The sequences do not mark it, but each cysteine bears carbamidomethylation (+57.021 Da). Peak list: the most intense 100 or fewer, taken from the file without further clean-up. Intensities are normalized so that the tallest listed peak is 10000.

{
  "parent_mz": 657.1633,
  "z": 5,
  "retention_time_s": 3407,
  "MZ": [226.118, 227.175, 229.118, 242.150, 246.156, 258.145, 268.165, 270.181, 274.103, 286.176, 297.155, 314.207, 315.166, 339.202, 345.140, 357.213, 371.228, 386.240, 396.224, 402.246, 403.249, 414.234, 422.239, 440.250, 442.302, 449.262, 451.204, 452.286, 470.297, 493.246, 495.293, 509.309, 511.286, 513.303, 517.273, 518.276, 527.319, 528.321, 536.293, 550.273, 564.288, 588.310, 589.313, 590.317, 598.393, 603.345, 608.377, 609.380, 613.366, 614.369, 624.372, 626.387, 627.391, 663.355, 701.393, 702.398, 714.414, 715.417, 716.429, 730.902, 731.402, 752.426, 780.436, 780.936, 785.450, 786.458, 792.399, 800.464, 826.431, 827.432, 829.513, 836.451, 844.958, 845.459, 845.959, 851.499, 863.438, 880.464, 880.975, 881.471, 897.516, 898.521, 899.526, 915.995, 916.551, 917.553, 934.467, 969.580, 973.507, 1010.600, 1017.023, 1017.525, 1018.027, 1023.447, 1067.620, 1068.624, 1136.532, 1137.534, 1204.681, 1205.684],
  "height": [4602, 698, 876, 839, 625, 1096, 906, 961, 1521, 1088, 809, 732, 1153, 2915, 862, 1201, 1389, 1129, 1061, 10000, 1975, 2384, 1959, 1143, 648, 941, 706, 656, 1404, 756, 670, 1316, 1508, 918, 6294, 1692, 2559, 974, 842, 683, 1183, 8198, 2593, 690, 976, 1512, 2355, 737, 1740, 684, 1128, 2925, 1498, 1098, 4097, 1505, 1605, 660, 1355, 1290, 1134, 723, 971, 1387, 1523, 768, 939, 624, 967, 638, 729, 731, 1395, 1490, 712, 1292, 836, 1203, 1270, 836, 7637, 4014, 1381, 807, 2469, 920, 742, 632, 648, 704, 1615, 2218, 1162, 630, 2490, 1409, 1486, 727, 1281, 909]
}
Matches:
- IVTGVGVPQITAISDAAEVANAHGIPVIADGGIR, secure, 99%
Modifications: none | Molecular formula: C144H241N41O46 | Monoisotopic mass: 3280.7779 Da | Precursor mass error: +0.7 ppm | Intensity explained: 75% | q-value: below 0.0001 | From protein: Inosine-5'-monophosphate dehydrogenase (guaB, B6EGZ5) | Position in protein: 309-342 | Observed mass: 3280.780 Da | Order taken from the database: I1-T3, P8-Q9, I10-I13, A20-A22, G31-R34
Ions assigned: 226.12 internal-PQ, 229.12 internal-EV, 242.15 internal-QI, 258.15 internal-VTG, 268.17 internal-GIP, 274.10 internal-SDA, 286.18 internal-ITA, 314.21 b3, 315.17 internal-TGVG, 339.20 internal-PQI, 345.14 internal-SDAA, 357.21 internal-VTGV, 371.23 b4, 402.25 y4, 403.25 y4 isotope, 414.23 internal-QITA, 440.25 internal-PQIT, 442.30 a5, 449.26 y9(2+), 452.29 b5-H2O, 470.30 b5, 509.31 b6-H2O, 511.29 internal-PQITA, 517.27 y5, 518.28 y5 isotope, 527.32 b6, 528.32 b6 isotope, 588.31 y6, 589.31 y6 isotope, 590.32 y6 2nd isotope, 598.39 a7, 608.38 b7-H2O, 609.38 b7-H2O isotope, 624.37 internal-PQITAI, 626.39 b7, 627.39 b7 isotope, 701.39 y7, 702.40 y7 isotope, 730.90 y15(2+), 731.40 y15(2+) isotope, 780.44 y16(2+), 780.94 y16(2+) isotope, 800.46 y8, 836.45 y17-NH3(2+), 844.96 y17(2+), 845.46 y17(2+) isotope, 845.96 y17(2+) 2nd isotope, 851.50 b9, 897.52 y9, 898.52 y9 isotope, 899.53 y9 2nd isotope, 916.00 y19(2+), 973.51 y20(2+), 1010.60 y10, 1017.02 y21(2+), 1017.53 y21(2+) isotope, 1018.03 y21(2+) 2nd isotope, 1067.62 y11, 1068.62 y11 isotope, 1204.68 y12, 1205.68 y12 isotope

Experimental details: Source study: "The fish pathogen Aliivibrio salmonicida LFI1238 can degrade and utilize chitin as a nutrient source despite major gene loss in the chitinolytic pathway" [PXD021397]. Origin (species): Aliivibrio salmonicida LFI1238. Experimental condition: strain: LFI1238; medium: minimal medium with 1% beta-chitin as sole carbon source; time: mid-exponential phase. Protease: trypsin. The fragmentation method was HCD, and the measurements were made on Q Exactive.